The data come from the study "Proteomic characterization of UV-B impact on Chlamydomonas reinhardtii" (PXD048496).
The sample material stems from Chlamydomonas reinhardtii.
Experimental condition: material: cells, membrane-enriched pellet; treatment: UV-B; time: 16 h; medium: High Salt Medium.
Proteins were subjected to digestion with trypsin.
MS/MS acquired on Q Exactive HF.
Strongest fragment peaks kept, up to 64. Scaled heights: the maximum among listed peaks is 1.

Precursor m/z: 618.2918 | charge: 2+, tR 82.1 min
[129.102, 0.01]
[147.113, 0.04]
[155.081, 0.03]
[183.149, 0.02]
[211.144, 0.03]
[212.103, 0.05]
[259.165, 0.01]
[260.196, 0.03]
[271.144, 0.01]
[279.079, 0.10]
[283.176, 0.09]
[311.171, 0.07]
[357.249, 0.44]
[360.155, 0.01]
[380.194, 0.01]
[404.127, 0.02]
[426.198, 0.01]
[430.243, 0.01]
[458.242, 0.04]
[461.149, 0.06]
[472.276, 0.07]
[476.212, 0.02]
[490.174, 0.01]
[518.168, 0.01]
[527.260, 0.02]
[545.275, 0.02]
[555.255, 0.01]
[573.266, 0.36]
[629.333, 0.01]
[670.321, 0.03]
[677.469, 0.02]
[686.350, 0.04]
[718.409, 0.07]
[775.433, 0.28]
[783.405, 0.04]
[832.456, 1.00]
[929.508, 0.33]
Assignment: C[+39.9949]YPGGVFDPLK, probability 75%
Neutral mass: 1234.569 Da
Explained peaks:
[129.102, 0.01] <y1-H2O>
[147.113, 0.04] <y1>
[155.081, 0.03] <internal-PG>
[183.149, 0.02] <internal-PL-CO>
[211.144, 0.03] <internal-PL>
[212.103, 0.05] <internal-PGG>
[259.165, 0.01] <unassigned>
[260.196, 0.03] <y2>
[271.144, 0.01] <unassigned>
[279.079, 0.10] <a2>
[283.176, 0.09] <unassigned>
[311.171, 0.07] <internal-PGGV>
[357.249, 0.44] <y3>
[360.155, 0.01] <internal-FDP>
[380.194, 0.01] <unassigned>
[404.127, 0.02] <b3>
[426.198, 0.01] <unassigned>
[430.243, 0.01] <unassigned>
[458.242, 0.04] <internal-PGGVF>
[461.149, 0.06] <b4>
[472.276, 0.07] <y4>
[476.212, 0.02] <unassigned>
[490.174, 0.01] <a5>
[518.168, 0.01] <b5>
[527.260, 0.02] <unassigned>
[545.275, 0.02] <unassigned>
[555.255, 0.01] <unassigned>
[573.266, 0.36] <internal-PGGVFD>
[629.333, 0.01] <unassigned>
[670.321, 0.03] <unassigned>
[677.469, 0.02] <unassigned>
[686.350, 0.04] <unassigned>
[718.409, 0.07] <y6>
[775.433, 0.28] <y7>
[783.405, 0.04] <unassigned>
[832.456, 1.00] <y8>
[929.508, 0.33] <y9>